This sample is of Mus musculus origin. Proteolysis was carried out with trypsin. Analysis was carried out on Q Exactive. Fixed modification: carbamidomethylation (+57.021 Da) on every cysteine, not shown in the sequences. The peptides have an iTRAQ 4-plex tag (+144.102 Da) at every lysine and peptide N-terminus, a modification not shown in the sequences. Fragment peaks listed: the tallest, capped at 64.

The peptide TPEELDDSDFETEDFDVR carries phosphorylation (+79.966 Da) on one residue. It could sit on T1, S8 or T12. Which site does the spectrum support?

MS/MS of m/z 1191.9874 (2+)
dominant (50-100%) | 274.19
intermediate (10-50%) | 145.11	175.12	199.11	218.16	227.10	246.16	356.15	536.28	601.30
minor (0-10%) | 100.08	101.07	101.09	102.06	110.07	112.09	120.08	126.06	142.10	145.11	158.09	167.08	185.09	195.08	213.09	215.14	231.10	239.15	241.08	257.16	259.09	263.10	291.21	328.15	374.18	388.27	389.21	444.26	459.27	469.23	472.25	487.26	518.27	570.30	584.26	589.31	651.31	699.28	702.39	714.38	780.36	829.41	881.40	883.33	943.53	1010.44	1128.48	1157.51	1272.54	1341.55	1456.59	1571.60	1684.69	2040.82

The modification sits at S8, so the peptide is TPEELDDS(ph)DFETEDFDVR. Evidence: y7 at 881.40, y8 at 1010.44 and y9 at 1157.51. Fits S8. Does not fit T12. There is a fit between b1 at 246.16, b3 at 472.25 and b4 at 601.30 and S8, and none between b1 at 246.16, b3 at 472.25 and b4 at 601.30 and T1.

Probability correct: 0.99
Assigned peaks:
| m/z | ion |
|---|---|
| 102.06 | imm. E |
| 112.09 | imm. R-NH3 |
| 120.08 | imm. F |
| 145.11 | whole tag |
| 158.09 | y1-NH3 |
| 175.12 | y1 |
| 199.11 | int(PE-CO) |
| 213.09 | int(ET-H2O) |
| 218.16 | a1 |
| 227.10 | int(PE) |
| 231.10 | int(ET) |
| 241.08 | int(EE-H2O) |
| 246.16 | b1 |
| 257.16 | y2-NH3 |
| 259.09 | int(EE) |
| 263.10 | int(DF) |
| 274.19 | y2 |
| 356.15 | int(PEE) |
| 389.21 | y3 |
| 444.26 | a3 |
| 469.23 | int(PEEL) |
| 472.25 | b3 |
| 518.27 | y4-H2O |
| 536.28 | y4 |
| 584.26 | int(PEELD) |
| 601.30 | b4 |
| 651.31 | y5 |
| 699.28 | int(PEELDD) |
| 714.38 | b5 |
| 780.36 | y6 |
| 829.41 | b6 |
| 881.40 | y7 |
| 883.33 | y14-NH3²⁺ |
| 1010.44 | y8 |
| 1128.48 | b9-H3PO4 |
| 1157.51 | y9 |
| 1272.54 | y10 |
| 1341.55 | y11-H3PO4 |
| 1456.59 | y12-H3PO4 |
| 1571.60 | y13-H3PO4 |
| 1684.69 | y14-H3PO4 |